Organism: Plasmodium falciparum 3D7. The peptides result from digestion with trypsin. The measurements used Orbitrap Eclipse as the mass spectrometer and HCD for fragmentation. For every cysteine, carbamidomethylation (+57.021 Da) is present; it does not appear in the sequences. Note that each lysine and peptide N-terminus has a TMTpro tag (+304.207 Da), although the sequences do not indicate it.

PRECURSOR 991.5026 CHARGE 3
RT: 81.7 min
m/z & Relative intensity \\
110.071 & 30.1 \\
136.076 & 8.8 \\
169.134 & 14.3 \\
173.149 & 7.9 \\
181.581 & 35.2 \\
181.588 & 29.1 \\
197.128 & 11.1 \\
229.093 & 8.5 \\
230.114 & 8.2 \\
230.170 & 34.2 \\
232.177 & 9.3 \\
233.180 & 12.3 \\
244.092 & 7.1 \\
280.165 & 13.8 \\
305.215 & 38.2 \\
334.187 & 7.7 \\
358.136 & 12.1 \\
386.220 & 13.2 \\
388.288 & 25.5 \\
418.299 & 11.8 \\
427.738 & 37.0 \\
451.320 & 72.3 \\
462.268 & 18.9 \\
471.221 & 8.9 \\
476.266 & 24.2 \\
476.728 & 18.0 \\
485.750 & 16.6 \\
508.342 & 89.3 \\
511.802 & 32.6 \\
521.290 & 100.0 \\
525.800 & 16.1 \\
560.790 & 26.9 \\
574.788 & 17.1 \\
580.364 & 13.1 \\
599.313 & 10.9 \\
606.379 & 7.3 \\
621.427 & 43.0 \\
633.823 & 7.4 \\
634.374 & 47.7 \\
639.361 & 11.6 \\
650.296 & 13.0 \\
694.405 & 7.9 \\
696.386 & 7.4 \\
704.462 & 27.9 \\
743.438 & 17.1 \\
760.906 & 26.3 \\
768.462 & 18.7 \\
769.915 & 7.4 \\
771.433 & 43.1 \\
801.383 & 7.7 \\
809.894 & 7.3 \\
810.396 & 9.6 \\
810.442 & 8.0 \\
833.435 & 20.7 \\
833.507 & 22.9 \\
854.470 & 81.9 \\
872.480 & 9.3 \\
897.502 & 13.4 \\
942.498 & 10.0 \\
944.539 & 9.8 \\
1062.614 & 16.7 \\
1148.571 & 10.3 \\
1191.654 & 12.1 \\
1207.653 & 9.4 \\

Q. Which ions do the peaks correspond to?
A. b2 (521.290); y2 (508.342); b5-H3PO4 (854.470); y1 (451.320); b3 (634.374); b4 (771.433); y3 (621.427); whole tag (305.215); b5-H3PO4^2 (427.738); immonium H (110.071); y4-CH4SO (704.462); b11-H3PO4^2 (760.906); b6-H3PO4^2 (476.266); y5-CH4SO (833.507); y4 (768.462); b5^2 (476.728); a4 (743.438); b7^2 (574.788); y7-CH4SO (1062.614); b7-H3PO4^2 (525.800); PV-CO internal (169.134); y5 (897.502); b4^2 (386.220); y8-CH4SO (1191.654); NNE internal (358.136); b9-H3PO4^2 (639.361); PV internal (197.128); b7 (1148.571); b11^2 M+1 (810.396); LNNE internal (471.221); NN internal (229.093); TQ internal (230.114); b12-H3PO4^2 (810.442); b11-NH3^2 (801.383); b10-H3PO4^2 (696.386); a3 (606.379); b11^2 (809.894); NE internal (244.092)

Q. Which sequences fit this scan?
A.
- TDIHT[Phospho]PVLNNEVETQEM[Oxidation]LGK 99%

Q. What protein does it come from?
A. Uncharacterized protein (PF3D7_0704300, A0A143ZVW7), residues 1762 to 1781.

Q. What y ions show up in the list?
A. y1, y2, y3, y4 and y5.